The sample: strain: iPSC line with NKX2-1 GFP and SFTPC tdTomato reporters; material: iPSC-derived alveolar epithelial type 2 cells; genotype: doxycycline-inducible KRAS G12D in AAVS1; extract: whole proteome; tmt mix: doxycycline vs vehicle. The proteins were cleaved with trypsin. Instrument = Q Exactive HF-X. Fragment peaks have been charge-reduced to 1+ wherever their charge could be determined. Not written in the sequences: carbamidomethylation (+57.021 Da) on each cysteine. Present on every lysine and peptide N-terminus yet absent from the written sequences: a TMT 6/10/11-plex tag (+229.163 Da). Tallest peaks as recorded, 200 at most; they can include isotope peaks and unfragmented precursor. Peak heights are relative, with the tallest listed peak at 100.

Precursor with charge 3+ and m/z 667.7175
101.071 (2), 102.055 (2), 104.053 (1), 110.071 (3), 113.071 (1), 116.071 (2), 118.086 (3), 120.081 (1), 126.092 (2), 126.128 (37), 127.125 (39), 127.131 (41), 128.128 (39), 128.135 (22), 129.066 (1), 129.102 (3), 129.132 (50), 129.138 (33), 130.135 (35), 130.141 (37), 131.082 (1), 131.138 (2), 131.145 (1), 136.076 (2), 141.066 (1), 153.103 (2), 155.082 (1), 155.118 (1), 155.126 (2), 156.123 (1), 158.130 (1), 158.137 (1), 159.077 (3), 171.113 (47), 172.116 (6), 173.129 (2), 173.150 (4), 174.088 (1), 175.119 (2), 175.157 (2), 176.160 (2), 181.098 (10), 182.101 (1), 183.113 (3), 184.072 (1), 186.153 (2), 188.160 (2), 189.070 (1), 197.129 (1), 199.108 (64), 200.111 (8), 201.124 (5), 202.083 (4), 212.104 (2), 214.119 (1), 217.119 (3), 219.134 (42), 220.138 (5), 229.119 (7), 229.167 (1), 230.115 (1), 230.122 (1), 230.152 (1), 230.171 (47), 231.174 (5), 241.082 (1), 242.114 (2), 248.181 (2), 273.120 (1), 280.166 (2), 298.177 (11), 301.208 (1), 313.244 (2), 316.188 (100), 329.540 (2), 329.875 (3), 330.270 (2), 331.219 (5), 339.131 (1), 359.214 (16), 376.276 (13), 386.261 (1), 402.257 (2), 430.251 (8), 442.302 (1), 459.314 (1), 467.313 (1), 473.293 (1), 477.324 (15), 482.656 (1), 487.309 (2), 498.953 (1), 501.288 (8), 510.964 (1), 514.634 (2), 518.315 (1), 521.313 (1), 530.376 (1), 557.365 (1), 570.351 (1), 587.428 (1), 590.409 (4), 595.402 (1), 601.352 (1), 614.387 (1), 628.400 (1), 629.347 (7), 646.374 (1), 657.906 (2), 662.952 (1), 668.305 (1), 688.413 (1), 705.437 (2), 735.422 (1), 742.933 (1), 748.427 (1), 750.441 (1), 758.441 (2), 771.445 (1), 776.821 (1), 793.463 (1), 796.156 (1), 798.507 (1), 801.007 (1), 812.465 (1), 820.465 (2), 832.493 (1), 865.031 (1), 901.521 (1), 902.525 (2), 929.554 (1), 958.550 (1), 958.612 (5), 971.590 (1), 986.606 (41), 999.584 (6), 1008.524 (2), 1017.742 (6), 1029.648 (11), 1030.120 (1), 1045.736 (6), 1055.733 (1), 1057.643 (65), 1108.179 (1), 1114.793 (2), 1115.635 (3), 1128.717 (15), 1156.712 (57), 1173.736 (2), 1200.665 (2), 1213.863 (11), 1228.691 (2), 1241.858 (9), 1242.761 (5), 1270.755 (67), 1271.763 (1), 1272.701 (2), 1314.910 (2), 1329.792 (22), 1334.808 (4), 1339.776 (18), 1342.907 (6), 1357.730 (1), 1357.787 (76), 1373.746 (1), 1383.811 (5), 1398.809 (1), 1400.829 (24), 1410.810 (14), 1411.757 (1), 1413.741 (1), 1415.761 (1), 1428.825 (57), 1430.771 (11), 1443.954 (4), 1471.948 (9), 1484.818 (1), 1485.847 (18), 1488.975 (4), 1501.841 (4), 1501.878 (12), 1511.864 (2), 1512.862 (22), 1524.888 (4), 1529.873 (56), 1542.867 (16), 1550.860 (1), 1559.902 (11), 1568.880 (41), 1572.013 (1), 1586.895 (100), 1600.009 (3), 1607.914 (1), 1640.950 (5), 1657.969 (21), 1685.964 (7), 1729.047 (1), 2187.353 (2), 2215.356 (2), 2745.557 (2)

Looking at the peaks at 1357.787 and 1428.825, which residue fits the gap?
For a gap of 71.038, the match is alanine (A), with residue mass 71.037.

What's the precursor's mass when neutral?
First m/z − 1.00728, then × 3: 2000.131 Da.

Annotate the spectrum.
y1 (118.086) | y2 (219.134) | y3 (316.188) | b1 (359.214) | b2 (430.251) | b3 (501.288) | b4 (629.347) | b5 (986.606) | b6 (1057.643) | b7 (1156.712) | b8 (1270.755) | b9 (1357.787) | b10 (1428.825) | b11 (1529.873) | b12 (1586.895) | b13 (1685.964) | y2-18 (201.124) | y3-18 (298.177) | b7-17^2 (570.351) | b9-18 (1339.776) | b10-18 (1410.810) | b11-18 (1511.864) | b12-18 (1568.880) | a1 (331.219) | a2 (402.257) | a3 (473.293) | a4 (601.352) | a5 (958.612) | a6 (1029.648) | a7 (1128.717) | a8 (1242.761) | a9 (1329.792) | a10 (1400.829) | a11 (1501.878) | a13 (1657.969) | int. SA-28 (131.082) | int. SA-18 (141.066) | int. SA (159.077) | int. AV (171.113) | int. NS-28 (174.088) | int. PT-18 (181.098) | int. NS-18 (184.072) | int. VP (197.129) | int. PT (199.108) | int. NS (202.083) | int. ATG-18 (212.104) | int. VN (214.119) | int. ATG (230.115) | int. NSA (273.120) | int. AQK (557.365) | int. AAQK (628.400) | imm. Q (101.071) | imm. E (102.055) | tag ion (230.171) | tag reporter (126.128) | tag reporter (127.125) | tag reporter (127.131) | tag reporter (128.128) | tag reporter (128.135) | tag reporter (129.132) | tag reporter (129.138) | tag reporter (130.135) | tag reporter (130.141) | tag reporter (131.138) | tag reporter (131.145) | int. AV M+1 (172.116) | int. PT-18 M+1 (182.101) | int. PT M+1 (200.111) | y2 M+1 (220.138) | tag ion M+1 (231.174) | b8 M+1 (1271.763)

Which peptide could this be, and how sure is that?
EAAQKAVNSATGVPTV, 99%

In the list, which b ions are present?
b1, b2, b3, b4, b5, b6, b7, b8, b9, b10, b11, b12 and b13.

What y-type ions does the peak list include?
y1, y2 and y3.

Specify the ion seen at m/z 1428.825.
Identity of m/z 1428.825: b10 - the first 10 residues (EAAQKAVNSA), charge 1+.